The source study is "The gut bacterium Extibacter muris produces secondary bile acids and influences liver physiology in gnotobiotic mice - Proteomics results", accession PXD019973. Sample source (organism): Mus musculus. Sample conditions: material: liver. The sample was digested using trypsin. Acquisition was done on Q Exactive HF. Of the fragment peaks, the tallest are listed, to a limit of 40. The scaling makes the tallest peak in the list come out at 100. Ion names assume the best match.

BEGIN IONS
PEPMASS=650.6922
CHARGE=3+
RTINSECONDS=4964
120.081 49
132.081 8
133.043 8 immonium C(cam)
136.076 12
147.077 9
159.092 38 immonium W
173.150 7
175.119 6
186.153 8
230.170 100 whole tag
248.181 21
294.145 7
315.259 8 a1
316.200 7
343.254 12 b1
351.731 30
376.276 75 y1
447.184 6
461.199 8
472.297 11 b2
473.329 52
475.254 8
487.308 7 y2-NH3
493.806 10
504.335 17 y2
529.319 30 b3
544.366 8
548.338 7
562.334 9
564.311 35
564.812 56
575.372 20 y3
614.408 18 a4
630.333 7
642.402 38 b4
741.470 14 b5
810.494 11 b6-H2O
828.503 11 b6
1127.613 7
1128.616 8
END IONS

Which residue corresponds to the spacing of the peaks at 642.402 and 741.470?
The residue matching the gap of 99.068 is valine (V), residue mass 99.068.

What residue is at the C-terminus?
Lysine (K).

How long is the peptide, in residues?
It contains 14 residues.

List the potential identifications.
(+229.16)-LQ(+0.98)GIVSWGSGC(+57.02)AQK(+229.16) (very high, 99%)

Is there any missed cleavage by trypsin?
No missed sites.

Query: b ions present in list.
b1, b2, b3, b4, b5 and b6.

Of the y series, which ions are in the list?
y1, y2 and y3.